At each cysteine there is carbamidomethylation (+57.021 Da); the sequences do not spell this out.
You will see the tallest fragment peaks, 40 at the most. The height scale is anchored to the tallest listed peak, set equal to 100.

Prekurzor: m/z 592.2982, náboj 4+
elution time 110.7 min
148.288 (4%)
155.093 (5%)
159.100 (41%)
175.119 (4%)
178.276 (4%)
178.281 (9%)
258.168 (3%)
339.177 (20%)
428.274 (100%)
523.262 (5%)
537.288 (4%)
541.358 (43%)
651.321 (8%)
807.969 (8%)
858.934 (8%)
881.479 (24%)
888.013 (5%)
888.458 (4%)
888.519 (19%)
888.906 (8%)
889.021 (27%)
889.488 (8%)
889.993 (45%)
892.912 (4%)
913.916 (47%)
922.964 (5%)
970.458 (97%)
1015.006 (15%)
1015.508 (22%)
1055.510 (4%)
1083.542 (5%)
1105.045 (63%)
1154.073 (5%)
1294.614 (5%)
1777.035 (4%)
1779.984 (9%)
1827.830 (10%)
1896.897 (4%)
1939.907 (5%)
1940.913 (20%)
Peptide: HSPSPQEISQWM[Oxidation]FTHIAVVR, probability 0.90
Theoretical neutral mass: 2365.1637 Da
Error: -0.0 ppm
Intensity explained: 69%
Species: Mus musculus
Measured neutral mass: 2365.164 Da
Residues the ladder does not order: S2-P3, S4-P5, E7-W11, M12-H15, A17-V18
Explained peaks:
148.288 (4%) [unassigned]
155.093 (5%) [c1]
159.100 (41%) [z1]
175.119 (4%) [y1]
178.276 (4%) [unassigned]
178.281 (9%) [unassigned]
258.168 (3%) [z2]
339.177 (20%) [c3]
428.274 (100%) [z4]
523.262 (5%) [c5]
537.288 (4%) [z9++]
541.358 (43%) [z5]
651.321 (8%) [c6]
807.969 (8%) [unassigned]
858.934 (8%) [z14++]
881.479 (24%) [unassigned]
888.013 (5%) [unassigned]
888.458 (4%) [unassigned]
888.519 (19%) [unassigned]
888.906 (8%) [unassigned]
889.021 (27%) [unassigned]
889.488 (8%) [unassigned]
889.993 (45%) [unassigned]
892.912 (4%) [unassigned]
913.916 (47%) [c15++]
922.964 (5%) [z15++]
970.458 (97%) [c16++]
1015.006 (15%) [z17++]
1015.508 (22%) [z17++ iso1]
1055.510 (4%) [c18++]
1083.542 (5%) [unassigned]
1105.045 (63%) [c19++]
1154.073 (5%) [unassigned]
1294.614 (5%) [c11]
1777.035 (4%) [unassigned]
1779.984 (9%) [unassigned]
1827.830 (10%) [unassigned]
1896.897 (4%) [unassigned]
1939.907 (5%) [c16]
1940.913 (20%) [unassigned]

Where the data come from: The sample was taken from Mus musculus. Experimental condition: material: hippocampal synaptosomes; treatment: DSSO cross-linking. Enzyme used for proteolysis: trypsin. MS/MS on LTQ Orbitrap, fragmentation by ETD.